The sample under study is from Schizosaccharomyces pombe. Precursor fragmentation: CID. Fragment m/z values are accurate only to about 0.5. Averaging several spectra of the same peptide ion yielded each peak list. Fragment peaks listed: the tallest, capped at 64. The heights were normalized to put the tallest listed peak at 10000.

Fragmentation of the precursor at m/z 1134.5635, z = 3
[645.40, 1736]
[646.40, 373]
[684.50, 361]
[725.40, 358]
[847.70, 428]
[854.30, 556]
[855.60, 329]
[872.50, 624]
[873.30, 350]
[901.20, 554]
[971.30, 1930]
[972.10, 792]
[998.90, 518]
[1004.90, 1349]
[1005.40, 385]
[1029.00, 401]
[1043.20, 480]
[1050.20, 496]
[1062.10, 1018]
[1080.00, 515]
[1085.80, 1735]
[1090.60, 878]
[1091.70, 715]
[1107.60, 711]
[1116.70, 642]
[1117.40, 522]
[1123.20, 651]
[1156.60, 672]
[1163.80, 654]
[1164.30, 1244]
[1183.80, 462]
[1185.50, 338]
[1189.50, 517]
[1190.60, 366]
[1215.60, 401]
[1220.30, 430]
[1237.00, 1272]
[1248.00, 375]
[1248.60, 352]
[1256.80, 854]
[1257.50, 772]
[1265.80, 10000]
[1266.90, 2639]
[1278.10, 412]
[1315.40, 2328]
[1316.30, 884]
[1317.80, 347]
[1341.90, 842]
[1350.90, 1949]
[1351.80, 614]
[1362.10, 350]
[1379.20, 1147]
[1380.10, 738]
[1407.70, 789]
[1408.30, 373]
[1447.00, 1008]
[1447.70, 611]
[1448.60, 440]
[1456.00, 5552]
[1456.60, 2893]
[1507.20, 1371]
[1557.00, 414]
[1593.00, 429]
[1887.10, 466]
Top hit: FAGDTPLAVGFGVNTSEHFHQVGSVSDGVVVGSK [firm]
Chemical formula: C151H229N41O49
Theoretical neutral mass: 3400.6688 Da
Bonds covered: 14 of 33
Order not shown by the fragments: F1-A2, G3-T5, P6-L7, G12-T15, S16-H20, G23-V25, S26-D27, G28-V30, V31-K34
Identified fragments:
1265.80	y25++
1456.00	y29++
1315.40	y26++
1350.90	y27++
971.30	y29+++
645.40	y7
1085.80	y21++ or y33+++
1507.20	b30++
1004.90	y30+++ or b30+++
1237.00	y24++
1379.20	b27++
1062.10	y32+++
1447.00	y29-H2O++
1090.60	y12
1256.80	y25-H2O++
1341.90	y27-H2O++
1091.70	y12 iso1
1156.60	b22++
1163.80	y23++
872.50	b9
1447.70	b15
1189.50	y13
1448.60	b15 iso1
1278.10	b25++
646.40	y7 iso1
1190.60	y13 iso1
1317.80	y14